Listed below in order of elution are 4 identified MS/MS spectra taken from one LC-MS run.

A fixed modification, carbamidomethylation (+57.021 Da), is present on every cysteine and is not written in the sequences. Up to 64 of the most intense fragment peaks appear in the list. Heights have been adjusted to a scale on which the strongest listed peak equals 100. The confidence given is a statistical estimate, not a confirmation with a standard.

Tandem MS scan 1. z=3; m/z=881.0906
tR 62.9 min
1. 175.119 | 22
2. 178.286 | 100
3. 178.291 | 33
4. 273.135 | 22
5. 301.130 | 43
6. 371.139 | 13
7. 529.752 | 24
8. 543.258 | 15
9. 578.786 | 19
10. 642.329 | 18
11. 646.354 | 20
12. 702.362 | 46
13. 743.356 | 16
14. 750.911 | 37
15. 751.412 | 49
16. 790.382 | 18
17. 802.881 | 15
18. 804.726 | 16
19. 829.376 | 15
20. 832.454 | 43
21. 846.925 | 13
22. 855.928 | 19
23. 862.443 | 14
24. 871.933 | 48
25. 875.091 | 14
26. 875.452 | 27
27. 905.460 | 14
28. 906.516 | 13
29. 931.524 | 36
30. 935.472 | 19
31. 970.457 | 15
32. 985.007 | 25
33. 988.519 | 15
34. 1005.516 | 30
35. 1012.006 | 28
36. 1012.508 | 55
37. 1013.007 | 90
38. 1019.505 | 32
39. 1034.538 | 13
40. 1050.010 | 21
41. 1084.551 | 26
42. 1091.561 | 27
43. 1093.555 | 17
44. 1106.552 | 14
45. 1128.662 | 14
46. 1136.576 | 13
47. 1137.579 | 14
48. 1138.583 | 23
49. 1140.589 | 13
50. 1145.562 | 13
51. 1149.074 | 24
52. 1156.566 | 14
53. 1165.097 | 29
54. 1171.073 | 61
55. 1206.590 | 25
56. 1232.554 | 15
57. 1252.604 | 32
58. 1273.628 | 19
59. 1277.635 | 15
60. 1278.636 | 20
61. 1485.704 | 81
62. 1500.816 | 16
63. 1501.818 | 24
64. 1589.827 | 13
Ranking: {"HYEIVFMVHPDQSEQVPGMIER": "99%"}
Mods: none
Molecular formula: C117H177N31O35S2
Precursor error: +1.3 ppm
Residues the ladder does not order: F6-V8, P10-D11, S13-V16, P17-E21
Peak identities:
1. 175.119 | 22 (y1)
2. 178.286 | 100 (?)
3. 178.291 | 33 (?)
4. 273.135 | 22 (a2)
5. 301.130 | 43 (b2)
6. 371.139 | 13 (?)
7. 529.752 | 24 (?)
8. 543.258 | 15 (b4)
9. 578.786 | 19 (b9 2+)
10. 642.329 | 18 (b5)
11. 646.354 | 20 (?)
12. 702.362 | 46 (y6)
13. 743.356 | 16 (y13 2+)
14. 750.911 | 37 (?)
15. 751.412 | 49 (?)
16. 790.382 | 18 (?)
17. 802.881 | 15 (y14-H2O 2+)
18. 804.726 | 16 (?)
19. 829.376 | 15 (?)
20. 832.454 | 43 (?)
21. 846.925 | 13 (?)
22. 855.928 | 19 (?)
23. 862.443 | 14 (?)
24. 871.933 | 48 (?)
25. 875.091 | 14 (precursor-H2O 3+)
26. 875.452 | 27 (?)
27. 905.460 | 14 (?)
28. 906.516 | 13 (?)
29. 931.524 | 36 (?)
30. 935.472 | 19 (?)
31. 970.457 | 15 (b16 2+)
32. 985.007 | 25 (?)
33. 988.519 | 15 (?)
34. 1005.516 | 30 (?)
35. 1012.006 | 28 (?)
36. 1012.508 | 55 (?)
37. 1013.007 | 90 (?)
38. 1019.505 | 32 (b8)
39. 1034.538 | 13 (?)
40. 1050.010 | 21 (y18 2+)
41. 1084.551 | 26 (?)
42. 1091.561 | 27 (?)
43. 1093.555 | 17 (?)
44. 1106.552 | 14 (y19 2+)
45. 1128.662 | 14 (?)
46. 1136.576 | 13 (?)
47. 1137.579 | 14 (?)
48. 1138.583 | 23 (?)
49. 1140.589 | 13 (?)
50. 1145.562 | 13 (y10)
51. 1149.074 | 24 (?)
52. 1156.566 | 14 (b9)
53. 1165.097 | 29 (?)
54. 1171.073 | 61 (y20 2+)
55. 1206.590 | 25 (?)
56. 1232.554 | 15 (?)
57. 1252.604 | 32 (y21 2+)
58. 1273.628 | 19 (y11)
59. 1277.635 | 15 (?)
60. 1278.636 | 20 (?)
61. 1485.704 | 81 (y13)
62. 1500.816 | 16 (?)
63. 1501.818 | 24 (?)
64. 1589.827 | 13 (?)

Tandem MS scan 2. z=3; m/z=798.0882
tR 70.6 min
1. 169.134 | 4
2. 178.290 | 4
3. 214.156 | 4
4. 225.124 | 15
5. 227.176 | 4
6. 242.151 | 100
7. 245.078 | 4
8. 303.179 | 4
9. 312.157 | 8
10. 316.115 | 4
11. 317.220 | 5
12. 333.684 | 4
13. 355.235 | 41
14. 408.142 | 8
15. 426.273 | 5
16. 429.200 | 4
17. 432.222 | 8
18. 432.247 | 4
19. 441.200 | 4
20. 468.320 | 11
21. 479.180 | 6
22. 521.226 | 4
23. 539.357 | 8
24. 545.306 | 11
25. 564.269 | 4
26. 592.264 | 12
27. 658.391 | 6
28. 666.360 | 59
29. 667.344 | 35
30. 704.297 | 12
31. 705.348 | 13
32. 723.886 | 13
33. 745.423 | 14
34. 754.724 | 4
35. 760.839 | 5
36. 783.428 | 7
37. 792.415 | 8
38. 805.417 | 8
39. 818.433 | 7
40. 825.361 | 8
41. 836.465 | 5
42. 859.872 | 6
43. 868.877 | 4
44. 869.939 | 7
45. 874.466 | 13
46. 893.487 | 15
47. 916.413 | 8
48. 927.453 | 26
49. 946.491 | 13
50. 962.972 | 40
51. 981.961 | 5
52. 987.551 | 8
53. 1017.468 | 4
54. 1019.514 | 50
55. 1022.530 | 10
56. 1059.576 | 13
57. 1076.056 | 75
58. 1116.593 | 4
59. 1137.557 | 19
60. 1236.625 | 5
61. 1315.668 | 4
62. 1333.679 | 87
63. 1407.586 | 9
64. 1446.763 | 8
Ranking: {"LQILADEYLPVDEGGIPHDGLK": "99%"}
Mods: none
Molecular formula: C108H170N26O35
Precursor error: +4.4 ppm
Residues the ladder does not order: L1-Q2, G15-I16, P17-H18, G20-K22
Peak identities:
1. 169.134 | 4 (?)
2. 178.290 | 4 (?)
3. 214.156 | 4 (a2)
4. 225.124 | 15 (b2-NH3)
5. 227.176 | 4 (int IL)
6. 242.151 | 100 (b2)
7. 245.078 | 4 (int DE)
8. 303.179 | 4 (?)
9. 312.157 | 8 (int PVD)
10. 316.115 | 4 (int ADE)
11. 317.220 | 5 (y3)
12. 333.684 | 4 (y6 2+)
13. 355.235 | 41 (b3)
14. 408.142 | 8 (int DEY)
15. 426.273 | 5 (int QILA)
16. 429.200 | 4 (int LADE)
17. 432.222 | 8 (?)
18. 432.247 | 4 (y4)
19. 441.200 | 4 (int PVDE)
20. 468.320 | 11 (b4)
21. 479.180 | 6 (int ADEY)
22. 521.226 | 4 (int DEYL)
23. 539.357 | 8 (b5)
24. 545.306 | 11 (?)
25. 564.269 | 4 (?)
26. 592.264 | 12 (?)
27. 658.391 | 6 (?)
28. 666.360 | 59 (y6)
29. 667.344 | 35 (y13 2+)
30. 704.297 | 12 (?)
31. 705.348 | 13 (?)
32. 723.886 | 13 (y14 2+)
33. 745.423 | 14 (?)
34. 754.724 | 4 (?)
35. 760.839 | 5 (?)
36. 783.428 | 7 (b7)
37. 792.415 | 8 (precursor-NH3 3+)
38. 805.417 | 8 (y15 2+)
39. 818.433 | 7 (?)
40. 825.361 | 8 (?)
41. 836.465 | 5 (y8)
42. 859.872 | 6 (?)
43. 868.877 | 4 (?)
44. 869.939 | 7 (y16 2+)
45. 874.466 | 13 (?)
46. 893.487 | 15 (y9)
47. 916.413 | 8 (?)
48. 927.453 | 26 (y17 2+)
49. 946.491 | 13 (b8)
50. 962.972 | 40 (y18 2+)
51. 981.961 | 5 (?)
52. 987.551 | 8 (?)
53. 1017.468 | 4 (?)
54. 1019.514 | 50 (y19 2+)
55. 1022.530 | 10 (y10)
56. 1059.576 | 13 (b9)
57. 1076.056 | 75 (y20 2+)
58. 1116.593 | 4 (?)
59. 1137.557 | 19 (y11)
60. 1236.625 | 5 (y12)
61. 1315.668 | 4 (y13-H2O)
62. 1333.679 | 87 (y13)
63. 1407.586 | 9 (?)
64. 1446.763 | 8 (y14)
Likely interfering peptide: NAVENHFDTSYELESLLEQR [z=3] - y2 303.179, y3 432.222, y4 545.306, y5 658.391, y6 745.423, y7 874.466, y8 987.551, y9 1116.593, b12 1407.586

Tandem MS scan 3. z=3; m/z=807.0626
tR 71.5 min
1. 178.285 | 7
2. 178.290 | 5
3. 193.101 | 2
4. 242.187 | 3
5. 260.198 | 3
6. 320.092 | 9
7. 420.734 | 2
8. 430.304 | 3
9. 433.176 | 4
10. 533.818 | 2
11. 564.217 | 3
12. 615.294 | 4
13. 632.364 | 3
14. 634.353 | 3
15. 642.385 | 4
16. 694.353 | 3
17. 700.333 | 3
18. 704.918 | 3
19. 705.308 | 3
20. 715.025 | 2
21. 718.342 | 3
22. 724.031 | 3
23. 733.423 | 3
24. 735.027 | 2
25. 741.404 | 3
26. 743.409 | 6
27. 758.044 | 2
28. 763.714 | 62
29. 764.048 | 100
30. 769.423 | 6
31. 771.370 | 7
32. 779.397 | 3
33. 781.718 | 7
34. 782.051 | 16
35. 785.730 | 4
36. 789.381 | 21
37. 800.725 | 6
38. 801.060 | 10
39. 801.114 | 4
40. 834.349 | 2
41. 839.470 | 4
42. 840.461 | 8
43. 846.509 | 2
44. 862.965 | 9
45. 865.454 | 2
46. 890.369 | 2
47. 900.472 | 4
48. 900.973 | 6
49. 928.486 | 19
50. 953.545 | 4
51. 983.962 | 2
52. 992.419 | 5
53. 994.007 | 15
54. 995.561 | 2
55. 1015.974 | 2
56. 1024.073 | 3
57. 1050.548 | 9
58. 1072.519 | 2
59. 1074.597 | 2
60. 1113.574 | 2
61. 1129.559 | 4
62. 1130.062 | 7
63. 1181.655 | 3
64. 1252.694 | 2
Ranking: {"DGM[+15.9949]LMMIDDNRIDLQPGEVIK": "90%"}
Mods: oxidation on M3
Molecular formula: C101H171N27O35S3
Precursor error: +2.8 ppm
Residues the ladder does not order: D1-M3, I7-Q15, P16-V19, I20-K21
Peak identities:
1. 178.285 | 7 (?)
2. 178.290 | 5 (?)
3. 193.101 | 2 (?)
4. 242.187 | 3 (y2-H2O)
5. 260.198 | 3 (y2)
6. 320.092 | 9 (b3)
7. 420.734 | 2 (?)
8. 430.304 | 3 (?)
9. 433.176 | 4 (b4)
10. 533.818 | 2 (?)
11. 564.217 | 3 (b5)
12. 615.294 | 4 (?)
13. 632.364 | 3 (?)
14. 634.353 | 3 (?)
15. 642.385 | 4 (y6)
16. 694.353 | 3 (?)
17. 700.333 | 3 (?)
18. 704.918 | 3 (?)
19. 705.308 | 3 (?)
20. 715.025 | 2 (?)
21. 718.342 | 3 (?)
22. 724.031 | 3 (?)
23. 733.423 | 3 (?)
24. 735.027 | 2 (?)
25. 741.404 | 3 (?)
26. 743.409 | 6 (?)
27. 758.044 | 2 (?)
28. 763.714 | 62 (?)
29. 764.048 | 100 (?)
30. 769.423 | 6 (?)
31. 771.370 | 7 (?)
32. 779.397 | 3 (?)
33. 781.718 | 7 (?)
34. 782.051 | 16 (?)
35. 785.730 | 4 (precursor-CH4SO 3+)
36. 789.381 | 21 (?)
37. 800.725 | 6 (?)
38. 801.060 | 10 (precursor-H2O 3+)
39. 801.114 | 4 (?)
40. 834.349 | 2 (?)
41. 839.470 | 4 (?)
42. 840.461 | 8 (?)
43. 846.509 | 2 (?)
44. 862.965 | 9 (y15 2+)
45. 865.454 | 2 (?)
46. 890.369 | 2 (?)
47. 900.472 | 4 (?)
48. 900.973 | 6 (?)
49. 928.486 | 19 (y16 2+)
50. 953.545 | 4 (?)
51. 983.962 | 2 (?)
52. 992.419 | 5 (?)
53. 994.007 | 15 (y17 2+)
54. 995.561 | 2 (?)
55. 1015.974 | 2 (?)
56. 1024.073 | 3 (?)
57. 1050.548 | 9 (y18 2+)
58. 1072.519 | 2 (?)
59. 1074.597 | 2 (?)
60. 1113.574 | 2 (?)
61. 1129.559 | 4 (?)
62. 1130.062 | 7 (?)
63. 1181.655 | 3 (?)
64. 1252.694 | 2 (?)

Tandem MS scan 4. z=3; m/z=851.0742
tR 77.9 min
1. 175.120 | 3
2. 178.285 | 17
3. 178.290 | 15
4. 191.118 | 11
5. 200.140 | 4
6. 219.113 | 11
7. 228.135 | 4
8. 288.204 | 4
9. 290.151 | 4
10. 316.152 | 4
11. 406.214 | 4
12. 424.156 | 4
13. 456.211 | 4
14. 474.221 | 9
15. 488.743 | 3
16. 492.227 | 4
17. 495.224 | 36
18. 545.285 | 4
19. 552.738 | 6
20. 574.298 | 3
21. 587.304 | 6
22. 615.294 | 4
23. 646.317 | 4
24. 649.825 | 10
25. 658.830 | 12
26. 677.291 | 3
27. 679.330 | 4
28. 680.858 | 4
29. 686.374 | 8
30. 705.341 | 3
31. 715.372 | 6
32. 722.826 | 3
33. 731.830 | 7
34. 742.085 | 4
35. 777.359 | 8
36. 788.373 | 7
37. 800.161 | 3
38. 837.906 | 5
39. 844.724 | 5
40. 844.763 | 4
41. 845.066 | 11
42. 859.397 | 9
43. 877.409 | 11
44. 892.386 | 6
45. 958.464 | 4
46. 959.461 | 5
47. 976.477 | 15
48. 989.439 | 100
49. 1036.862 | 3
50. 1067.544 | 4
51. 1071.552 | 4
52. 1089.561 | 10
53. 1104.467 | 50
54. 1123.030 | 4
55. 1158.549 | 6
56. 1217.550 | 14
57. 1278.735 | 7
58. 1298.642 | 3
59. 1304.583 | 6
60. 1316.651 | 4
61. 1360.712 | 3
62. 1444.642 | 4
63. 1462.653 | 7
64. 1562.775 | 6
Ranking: {"AFASDNATVVIGTSLDPDMNDELR": "99%"}
Mods: none
Molecular formula: C107H171N29O41S
Precursor error: +3.9 ppm
Residues the ladder does not order: A1-F2, S4-A7, T8-V9, G12-T13, N20-E22
Peak identities:
1. 175.120 | 3 (y1)
2. 178.285 | 17 (?)
3. 178.290 | 15 (?)
4. 191.118 | 11 (a2)
5. 200.140 | 4 (?)
6. 219.113 | 11 (b2)
7. 228.135 | 4 (?)
8. 288.204 | 4 (y2)
9. 290.151 | 4 (b3)
10. 316.152 | 4 (int SLD)
11. 406.214 | 4 (?)
12. 424.156 | 4 (?)
13. 456.211 | 4 (?)
14. 474.221 | 9 (?)
15. 488.743 | 3 (?)
16. 492.227 | 4 (?)
17. 495.224 | 36 (y8 2+)
18. 545.285 | 4 (?)
19. 552.738 | 6 (y9 2+)
20. 574.298 | 3 (?)
21. 587.304 | 6 (?)
22. 615.294 | 4 (?)
23. 646.317 | 4 (y5)
24. 649.825 | 10 (?)
25. 658.830 | 12 (?)
26. 677.291 | 3 (b7)
27. 679.330 | 4 (?)
28. 680.858 | 4 (?)
29. 686.374 | 8 (?)
30. 705.341 | 3 (?)
31. 715.372 | 6 (?)
32. 722.826 | 3 (y13-H2O 2+)
33. 731.830 | 7 (y13 2+)
34. 742.085 | 4 (?)
35. 777.359 | 8 (y6)
36. 788.373 | 7 (y14 2+)
37. 800.161 | 3 (?)
38. 837.906 | 5 (y15 2+)
39. 844.724 | 5 (?)
40. 844.763 | 4 (?)
41. 845.066 | 11 (precursor-H2O 3+)
42. 859.397 | 9 (b9-H2O)
43. 877.409 | 11 (b9)
44. 892.386 | 6 (y7)
45. 958.464 | 4 (b10-H2O)
46. 959.461 | 5 (b10-H2O 13C)
47. 976.477 | 15 (b10)
48. 989.439 | 100 (y8)
49. 1036.862 | 3 (?)
50. 1067.544 | 4 (?)
51. 1071.552 | 4 (b11-H2O)
52. 1089.561 | 10 (b11)
53. 1104.467 | 50 (y9)
54. 1123.030 | 4 (y21-NH3 2+)
55. 1158.549 | 6 (y22-NH3 2+)
56. 1217.550 | 14 (y10)
57. 1278.735 | 7 (?)
58. 1298.642 | 3 (?)
59. 1304.583 | 6 (y11)
60. 1316.651 | 4 (b14-H2O)
61. 1360.712 | 3 (?)
62. 1444.642 | 4 (y13-H2O)
63. 1462.653 | 7 (y13)
64. 1562.775 | 6 (b16)

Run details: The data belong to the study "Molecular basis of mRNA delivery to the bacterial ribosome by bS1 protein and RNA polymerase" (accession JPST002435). Organism: Escherichia coli. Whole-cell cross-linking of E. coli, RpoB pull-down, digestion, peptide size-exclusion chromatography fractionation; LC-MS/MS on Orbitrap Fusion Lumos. Recorded for this sample: fraction: peptide SEC fraction 8. enzyme=trypsin. Setup: Orbitrap Fusion Lumos, HCD.